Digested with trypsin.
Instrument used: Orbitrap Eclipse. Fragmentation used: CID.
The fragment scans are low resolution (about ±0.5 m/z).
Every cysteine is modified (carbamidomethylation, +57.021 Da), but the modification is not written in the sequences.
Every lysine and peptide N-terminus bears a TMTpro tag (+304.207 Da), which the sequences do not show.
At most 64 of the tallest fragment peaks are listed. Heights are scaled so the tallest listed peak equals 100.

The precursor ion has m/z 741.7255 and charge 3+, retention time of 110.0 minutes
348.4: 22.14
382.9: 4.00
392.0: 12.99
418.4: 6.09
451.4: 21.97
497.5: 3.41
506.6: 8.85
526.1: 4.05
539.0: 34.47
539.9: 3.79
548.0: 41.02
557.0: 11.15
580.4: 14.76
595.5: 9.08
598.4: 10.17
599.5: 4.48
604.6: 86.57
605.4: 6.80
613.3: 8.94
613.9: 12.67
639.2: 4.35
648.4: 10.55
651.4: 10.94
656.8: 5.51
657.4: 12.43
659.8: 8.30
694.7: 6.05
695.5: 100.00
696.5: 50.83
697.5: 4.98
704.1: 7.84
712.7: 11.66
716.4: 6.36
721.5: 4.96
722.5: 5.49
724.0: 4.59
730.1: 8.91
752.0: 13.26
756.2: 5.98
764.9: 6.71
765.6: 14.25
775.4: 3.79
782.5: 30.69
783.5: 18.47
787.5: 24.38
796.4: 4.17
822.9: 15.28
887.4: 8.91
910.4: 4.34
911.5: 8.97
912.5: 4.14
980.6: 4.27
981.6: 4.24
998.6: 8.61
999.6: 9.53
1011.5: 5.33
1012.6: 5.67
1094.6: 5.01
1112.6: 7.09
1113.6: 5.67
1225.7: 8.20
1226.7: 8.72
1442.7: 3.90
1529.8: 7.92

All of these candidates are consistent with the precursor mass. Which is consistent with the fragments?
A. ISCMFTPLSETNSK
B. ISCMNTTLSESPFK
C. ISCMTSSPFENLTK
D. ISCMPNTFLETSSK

(B)
Matching the b and y ions to the spectrum gives 3 for A, 15 for B, 3 for C and 3 for D.

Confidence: very strong
Explained peaks: y3^2+ 348.4 | y4^2+ 392.0 | b1 418.4 | y1 451.4 | b7-H2O^2+ 548.0 | b7^2+ 557.0 | y2-H2O 580.4 | y2 598.4 | y2 isotope 599.5 | b8-H2O^2+ 604.6 | b8^2+ 613.3 | b9^2+ 656.8 | y9^2+ 657.4 | y3 695.5 | y3 isotope 696.5 | b10^2+ 721.5 | b11^2+ 764.9 | y4 782.5 | y4 isotope 783.5 | b4 796.4 | b5 910.4 | y5 911.5 | y5 isotope 912.5 | y6-H2O 980.6 | y6 998.6 | b6 1011.5 | b7 1112.6 | b7 isotope 1113.6 | b8 1225.7